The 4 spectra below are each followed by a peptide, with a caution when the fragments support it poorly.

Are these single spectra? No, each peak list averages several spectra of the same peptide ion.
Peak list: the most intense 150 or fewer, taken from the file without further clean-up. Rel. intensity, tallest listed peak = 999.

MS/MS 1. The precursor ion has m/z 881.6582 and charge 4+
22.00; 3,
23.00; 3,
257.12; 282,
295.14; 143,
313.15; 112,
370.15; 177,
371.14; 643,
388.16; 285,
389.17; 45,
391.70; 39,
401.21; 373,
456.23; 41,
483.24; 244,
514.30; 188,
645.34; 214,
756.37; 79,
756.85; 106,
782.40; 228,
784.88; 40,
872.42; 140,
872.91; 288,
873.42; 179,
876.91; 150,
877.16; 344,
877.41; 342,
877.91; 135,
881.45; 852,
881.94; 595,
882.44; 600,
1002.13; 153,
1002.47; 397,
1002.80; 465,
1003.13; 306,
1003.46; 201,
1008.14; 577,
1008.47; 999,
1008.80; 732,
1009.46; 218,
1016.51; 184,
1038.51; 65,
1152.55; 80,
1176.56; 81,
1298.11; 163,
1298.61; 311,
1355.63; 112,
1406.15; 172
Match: QQMLPN[Deamidated]TN[Deamidated]GGMLNSNRNPDSSLNQQHMLPER
Est. probability: 0.50
Alternative assignments: QQMLPN[Deamidated]TNGGMLN[Deamidated]SNRNPDSSLNQQHMLPER (0.05); QQMLPN[Deamidated]TNGGMLNSNRN[Deamidated]PDSSLNQQHMLPER (0.05); QQMLPN[Deamidated]TNGGMLNSN[Deamidated]RNPDSSLNQQHMLPER (0.05)
Too few site-determining ions to place the modification firmly.
Labelled peaks (top candidate): y(3) (401.21), y(4) (514.30), y(5) (645.34), y(6) (782.40), y(6)²⁺ (391.70), y(8) (1038.51), y(9) (1152.55), y(23)²⁺ (1298.11), y(24)²⁺ (1355.63), y(25)²⁺ (1406.15), y(28)⁴⁺ (784.88), b(2) (257.12), b(3) (388.16), b(3)-H2O (370.15), b(3)-NH3 (371.14), b(4)-H2O (483.24), p-H2O⁴⁺ (877.16), p-NH3⁴⁺ (877.41), b(3) M+1 (389.17), y(23)²⁺ M+1 (1298.61)

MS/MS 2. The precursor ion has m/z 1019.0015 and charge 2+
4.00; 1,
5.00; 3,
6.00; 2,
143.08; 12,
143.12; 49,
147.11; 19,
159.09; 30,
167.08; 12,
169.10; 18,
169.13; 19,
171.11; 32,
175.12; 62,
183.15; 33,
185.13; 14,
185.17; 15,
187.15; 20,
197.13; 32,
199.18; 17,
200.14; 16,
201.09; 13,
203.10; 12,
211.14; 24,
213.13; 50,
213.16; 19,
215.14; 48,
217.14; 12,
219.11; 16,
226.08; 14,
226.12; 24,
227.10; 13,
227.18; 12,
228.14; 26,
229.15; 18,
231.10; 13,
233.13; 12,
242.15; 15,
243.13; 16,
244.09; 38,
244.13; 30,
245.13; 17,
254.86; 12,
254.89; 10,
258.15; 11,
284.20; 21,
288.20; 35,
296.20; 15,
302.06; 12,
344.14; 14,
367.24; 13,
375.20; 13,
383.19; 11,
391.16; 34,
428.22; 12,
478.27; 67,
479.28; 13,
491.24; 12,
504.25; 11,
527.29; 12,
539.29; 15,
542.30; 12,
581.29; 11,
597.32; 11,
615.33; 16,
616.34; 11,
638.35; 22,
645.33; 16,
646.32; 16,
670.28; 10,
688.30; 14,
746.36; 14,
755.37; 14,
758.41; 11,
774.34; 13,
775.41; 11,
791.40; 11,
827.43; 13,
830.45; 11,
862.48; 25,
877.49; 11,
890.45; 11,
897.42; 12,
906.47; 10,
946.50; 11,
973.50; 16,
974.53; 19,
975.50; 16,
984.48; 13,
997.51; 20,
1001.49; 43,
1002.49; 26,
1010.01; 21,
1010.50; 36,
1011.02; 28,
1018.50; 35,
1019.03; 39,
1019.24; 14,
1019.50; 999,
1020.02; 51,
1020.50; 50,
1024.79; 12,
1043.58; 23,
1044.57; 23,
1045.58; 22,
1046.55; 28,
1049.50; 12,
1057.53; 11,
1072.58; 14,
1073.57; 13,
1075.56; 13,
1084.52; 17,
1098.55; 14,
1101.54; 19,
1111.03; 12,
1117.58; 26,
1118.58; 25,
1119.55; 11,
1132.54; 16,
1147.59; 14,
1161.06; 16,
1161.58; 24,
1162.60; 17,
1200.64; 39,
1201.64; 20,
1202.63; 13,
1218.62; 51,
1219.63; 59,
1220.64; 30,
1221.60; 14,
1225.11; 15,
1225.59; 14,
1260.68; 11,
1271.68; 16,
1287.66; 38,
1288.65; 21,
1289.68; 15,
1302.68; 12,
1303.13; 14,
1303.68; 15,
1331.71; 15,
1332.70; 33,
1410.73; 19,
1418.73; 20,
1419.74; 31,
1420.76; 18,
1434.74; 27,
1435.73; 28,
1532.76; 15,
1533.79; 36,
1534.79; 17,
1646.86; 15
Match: QDFLN[Deamidated]SLTVEMLNQDLR
Est. probability: 0.98
Elemental formula: C87H141N23O31S; Species: Escherichia coli
Labelled peaks: y(1) (175.12), y(2) (288.20), y(5) (645.33), y(6) (758.41), y(9) (1117.58), y(10) (1218.62), y(11) (1331.71), y(12) (1418.73), y(13) (1533.79), y(14) (1646.86), b(2) (244.09), b(3) (391.16), b(4) (504.25), b(2)-H2O (226.08), b(6)-H2O (688.30), b(9)-H2O (1001.49), p-H2O²⁺ (1010.01), p-NH3²⁺ (1010.50), b(9)-H2O M+1 (1002.49), p-NH3²⁺ M+1 (1011.02), y(9) M+1 (1118.58), y(10) M+1 (1219.63), y(10) M+2 (1220.64), y(12) M+1 (1419.74), y(12) M+2 (1420.76), y(13) M+1 (1534.79)

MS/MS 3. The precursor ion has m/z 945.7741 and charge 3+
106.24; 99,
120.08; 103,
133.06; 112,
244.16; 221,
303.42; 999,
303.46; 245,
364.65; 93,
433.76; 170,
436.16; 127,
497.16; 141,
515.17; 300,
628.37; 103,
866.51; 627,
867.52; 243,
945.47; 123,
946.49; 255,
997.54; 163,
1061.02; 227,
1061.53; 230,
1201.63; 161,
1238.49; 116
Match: Q[Gln->pyro-Glu]GGSSDVTPNGFSAMNTGFMPPLAAIER
Est. probability: 0.60
Labelled peaks: y(8) (866.51), y(8)²⁺ (433.76), y(9) (997.54), y(11) (1201.63), y(20)²⁺ (1061.02), b(6) (515.17), b(6)-H2O (497.16), F immonium (120.08), y(8) M+1 (867.52), y(20)²⁺ M+1 (1061.53)

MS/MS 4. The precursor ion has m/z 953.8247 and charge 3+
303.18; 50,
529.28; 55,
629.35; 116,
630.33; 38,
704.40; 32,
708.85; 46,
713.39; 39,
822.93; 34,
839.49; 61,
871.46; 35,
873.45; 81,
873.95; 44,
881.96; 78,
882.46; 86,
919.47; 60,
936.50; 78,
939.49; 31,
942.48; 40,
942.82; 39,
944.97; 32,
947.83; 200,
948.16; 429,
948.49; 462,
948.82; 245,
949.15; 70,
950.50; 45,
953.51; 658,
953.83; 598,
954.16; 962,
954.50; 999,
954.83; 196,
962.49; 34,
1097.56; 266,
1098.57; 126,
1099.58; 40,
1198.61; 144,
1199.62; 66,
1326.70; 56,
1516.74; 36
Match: QPGVRAPTEPSAGGEVKTPEQLTPEQR
Est. probability: 0.90
Elemental formula: C121H199N37O43; Species: Escherichia coli
Labelled peaks: y(2) (303.18), y(4) (529.28), y(5) (630.33), y(7) (871.46), y(9) (1097.56), y(10) (1198.61), y(11) (1326.70), y(12)²⁺ (713.39), y(18)²⁺ (962.49), b(9) (936.50), b(18)²⁺ (881.96), b(9)-NH3 (919.47), b(15)-H2O²⁺ (708.85), b(16)-NH3 (1516.74), b(17)-NH3²⁺ (822.93), b(18)-NH3²⁺ (873.45), p-H2O³⁺ (947.83), p-NH3³⁺ (948.16), p³⁺ (953.83), b(18)-NH3²⁺ M+1 (873.95), b(18)²⁺ M+1 (882.46), p-NH3³⁺ M+1 (948.49), p-NH3³⁺ M+2 (948.82), p-NH3³⁺ M+3 (949.15), p³⁺ M+1 (954.16), p³⁺ M+2 (954.50), p³⁺ M+3 (954.83), y(9) M+1 (1098.57), y(9) M+2 (1099.58), y(10) M+1 (1199.62)

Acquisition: The biological material was derived from Escherichia coli. Fragmentation by HCD.